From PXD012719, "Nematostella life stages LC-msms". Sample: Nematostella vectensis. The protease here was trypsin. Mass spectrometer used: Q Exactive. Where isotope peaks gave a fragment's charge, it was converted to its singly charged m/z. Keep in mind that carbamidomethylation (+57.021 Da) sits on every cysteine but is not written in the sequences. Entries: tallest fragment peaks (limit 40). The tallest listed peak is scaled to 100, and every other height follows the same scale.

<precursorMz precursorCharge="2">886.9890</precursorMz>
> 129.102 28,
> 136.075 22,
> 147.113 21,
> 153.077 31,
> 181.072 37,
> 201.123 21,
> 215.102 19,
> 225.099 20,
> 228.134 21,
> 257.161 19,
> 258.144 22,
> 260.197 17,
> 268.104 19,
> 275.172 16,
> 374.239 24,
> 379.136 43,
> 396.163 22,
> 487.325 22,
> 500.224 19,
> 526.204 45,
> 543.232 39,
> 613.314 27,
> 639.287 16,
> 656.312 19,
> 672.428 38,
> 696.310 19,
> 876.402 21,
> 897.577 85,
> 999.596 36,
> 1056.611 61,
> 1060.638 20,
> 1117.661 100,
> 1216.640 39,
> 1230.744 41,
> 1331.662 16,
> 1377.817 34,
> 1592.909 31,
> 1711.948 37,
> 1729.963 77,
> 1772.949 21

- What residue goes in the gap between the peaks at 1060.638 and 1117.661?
  The spacing comes out at 57.023. That corresponds to glycine (G), residue mass 57.021.

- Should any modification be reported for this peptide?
  Yes, the peptide carries carbamylation on the N-terminus.

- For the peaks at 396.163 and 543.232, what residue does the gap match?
  Observed 147.069, residue mass 147.068, matched to phenylalanine (F).

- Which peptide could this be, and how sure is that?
  (+43.01)-HSQFIGYPLSLLVQK (confidence 90%)

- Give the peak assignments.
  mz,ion
147.113,y1
275.172,y2
374.239,y3
487.325,y4
897.577,y8
1060.638,y9
1117.661,y10
1230.744,y11
1377.817,y12
1592.909,y14
181.072,b1
268.104,b2
396.163,b3
543.232,b4
656.312,b5
876.402,b7
129.102,y1-H2O
257.161,y2-H2O
258.144,y2-NH3
379.136,b3-NH3
526.204,b4-NH3
639.287,b5-NH3
696.310,b6-NH3
153.077,a1
201.123,internal LS
228.134,internal VQ
136.075,imm Y

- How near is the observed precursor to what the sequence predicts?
  Calculation gives m/z 886.9883, hence an error of +0.8 ppm.

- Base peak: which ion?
  The peak at m/z 1117.661 is assigned to y10, which represents the last 10 residues (GYPLSLLVQK), charge 1+.